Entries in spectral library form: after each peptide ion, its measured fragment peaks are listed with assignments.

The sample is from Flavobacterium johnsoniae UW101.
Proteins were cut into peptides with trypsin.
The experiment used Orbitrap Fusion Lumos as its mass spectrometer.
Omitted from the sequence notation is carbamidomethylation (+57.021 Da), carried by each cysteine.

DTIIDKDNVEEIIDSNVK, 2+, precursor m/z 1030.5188
172.107 <7>
189.086 <8> <a2>
199.070 <8> <b2-H2O>
202.081 <8> <internal SN>
217.081 <28> <b2>
226.118 <8>
229.117 <7> <internal ID>
232.139 <6>
244.128 <10> <internal DK>
246.180 <12> <y2>
255.144 <9>
283.139 <78>
284.160 <7>
312.154 <71> <b3-H2O>
317.109 <6> <internal DSN>
330.165 <30> <b3>
342.201 <8> <internal IID>
345.223 <6>
354.212 <21>
360.223 <11> <y3>
382.207 <24>
416.176 <6> <internal DSNV>
443.248 <6> <b4>
447.254 <37> <y4>
467.296 <9>
472.239 <6> <internal IDKD>
495.291 <7>
529.343 <12>
562.281 <27> <y5>
572.267 <6>
586.281 <6>
587.227 <7>
675.364 <20> <y6>
685.349 <6>
700.310 <6>
715.406 <100>
783.384 <7> <b7-H2O>
788.446 <14> <y7>
801.394 <11> <b7>
812.421 <6>
813.407 <6>
830.348 <7>
830.432 <22>
915.437 <9> <b8>
917.488 <11> <y8>
943.432 <14>
958.490 <7>
1014.502 <7> <b9>
1028.521 <6> <y9-H2O>
1046.529 <23> <y9>
1056.514 <14>
1059.535 <11>
1130.572 <17>
1145.596 <7> <y10>
1259.638 <11> <y11>
1272.587 <11> <b11>
1293.633 <8>
1350.655 <26>
1374.666 <16> <y12>
1479.696 <10>
1502.756 <8> <y13>
1566.726 <27>
1617.782 <13> <y14>
1679.809 <17>
Probability correct: 99%